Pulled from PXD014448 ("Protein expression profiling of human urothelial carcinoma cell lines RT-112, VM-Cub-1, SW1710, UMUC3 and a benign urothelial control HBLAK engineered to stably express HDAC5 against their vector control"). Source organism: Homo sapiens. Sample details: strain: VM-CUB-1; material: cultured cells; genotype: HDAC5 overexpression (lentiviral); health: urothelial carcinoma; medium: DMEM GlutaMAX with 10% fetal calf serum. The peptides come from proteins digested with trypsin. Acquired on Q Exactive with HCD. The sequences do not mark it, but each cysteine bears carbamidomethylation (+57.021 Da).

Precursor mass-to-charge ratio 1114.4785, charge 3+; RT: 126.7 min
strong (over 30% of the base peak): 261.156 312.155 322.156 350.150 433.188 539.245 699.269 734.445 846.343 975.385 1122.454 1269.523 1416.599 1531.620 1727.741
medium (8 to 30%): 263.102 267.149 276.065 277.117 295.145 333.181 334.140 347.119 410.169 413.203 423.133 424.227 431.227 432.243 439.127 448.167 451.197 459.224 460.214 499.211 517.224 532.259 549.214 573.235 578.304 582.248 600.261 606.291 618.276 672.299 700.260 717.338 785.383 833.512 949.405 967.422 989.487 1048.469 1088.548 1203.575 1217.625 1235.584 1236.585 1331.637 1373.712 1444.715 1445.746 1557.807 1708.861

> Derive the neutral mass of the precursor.
3340.414 Da, the result of (m/z minus 1.00728) times 3.

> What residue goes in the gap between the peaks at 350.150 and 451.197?
gap=101.047; residue=threonine (T); residue mass=101.048

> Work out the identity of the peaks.
261.156: y2 +NK, 539.245: y4 +DY, 846.343: y6 +FC, 975.385: y7 +E, 1122.454: y8 +F, 1269.523: y9 +F, 1416.599: y10 +F, 1531.620: y11 +D, 1727.741: y13 +PV, 350.150: b2 +YW, 451.197: b3 +T, 967.422: b9, 433.188: b3-H2O, 532.259: b4-H2O, 949.405: b9-H2O, 1048.469: b10-H2O, 322.156: a2, 263.102: int(DF), 267.149: int(FF-CO), 276.065: int(CD), 277.117: int(FE), 295.145: int(FF), 312.155: int(PVD), 347.119: int(GSDS), 410.169: int(DFF), 413.203: int(DTPV), 423.133: int(FCD), 439.127: int(CDY), 459.224: int(PVDF), 606.291: int(PVDFF)

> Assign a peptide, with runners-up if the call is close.
YWTVGSDSAVTSSGDTPVDFFFEFCDYNK
Confidence in the match: secure

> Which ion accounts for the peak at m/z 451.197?
The peak at m/z 451.197 is the ion b3, which here means the first 3 residues (YWT), charge 1+.

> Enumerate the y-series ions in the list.
y2, y4, y6, y7, y8, y9, y10, y11 and y13.